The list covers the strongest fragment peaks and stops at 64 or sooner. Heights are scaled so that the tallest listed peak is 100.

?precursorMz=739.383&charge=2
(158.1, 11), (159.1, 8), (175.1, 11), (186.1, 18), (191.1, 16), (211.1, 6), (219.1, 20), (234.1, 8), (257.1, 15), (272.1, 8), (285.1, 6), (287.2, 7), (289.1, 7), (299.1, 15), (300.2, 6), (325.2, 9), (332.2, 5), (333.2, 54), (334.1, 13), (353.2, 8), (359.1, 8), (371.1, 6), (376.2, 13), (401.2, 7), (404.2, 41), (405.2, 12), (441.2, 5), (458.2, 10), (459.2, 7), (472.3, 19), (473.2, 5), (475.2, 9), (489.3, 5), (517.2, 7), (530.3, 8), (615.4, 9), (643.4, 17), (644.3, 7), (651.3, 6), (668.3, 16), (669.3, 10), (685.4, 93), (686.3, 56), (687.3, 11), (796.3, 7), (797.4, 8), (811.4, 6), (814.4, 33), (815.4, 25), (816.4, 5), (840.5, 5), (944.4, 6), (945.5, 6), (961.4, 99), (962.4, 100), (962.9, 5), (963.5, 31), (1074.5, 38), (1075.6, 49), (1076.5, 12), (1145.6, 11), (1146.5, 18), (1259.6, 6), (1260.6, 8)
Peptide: FANAIFEPLWNR
Confidence: high, 99%
Alternative assignments: none in contention
Molecular formula: C71H100N18O17; Explained intensity: 51%; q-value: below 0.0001; Protein match: Glucose-6-phosphate 1-dehydrogenase (zwf, Q118F3); Position in protein: 212-223; Measured neutral mass: 1476.751 Da
Fragment annotation: y1-NH3 = 158.1 | imm. W = 159.1 | y1 = 175.1 | a2 = 191.1 | b2 = 219.1 | y2-NH3 = 272.1 | y2 = 289.1 | b3 = 333.2 | a4 = 376.2 | b4 = 404.2 | b4 iso1 = 405.2 | y3-NH3 = 458.2 | y7-H2O^2 = 472.3 | y3 = 475.2 | a5 = 489.3 | b5 = 517.2 | y5-NH3 = 668.3 | y5 = 685.4 | y6-H2O = 796.3 | y6-NH3 = 797.4 | y6 = 814.4 | y7-NH3 = 944.4 | y7 = 961.4 | y8 = 1074.5 | y9 = 1145.6 | y10 = 1259.6

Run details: Sampled organism(s): Trichodesmium erythraeum IMS101. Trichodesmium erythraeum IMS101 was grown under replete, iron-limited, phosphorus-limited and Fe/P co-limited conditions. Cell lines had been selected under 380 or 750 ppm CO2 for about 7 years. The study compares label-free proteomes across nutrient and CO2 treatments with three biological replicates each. Sample details: strain: IMS101. The enzyme used for digestion was trypsin. Spectra from Orbitrap Fusion. The fragment scans are low resolution (about ±0.5 m/z).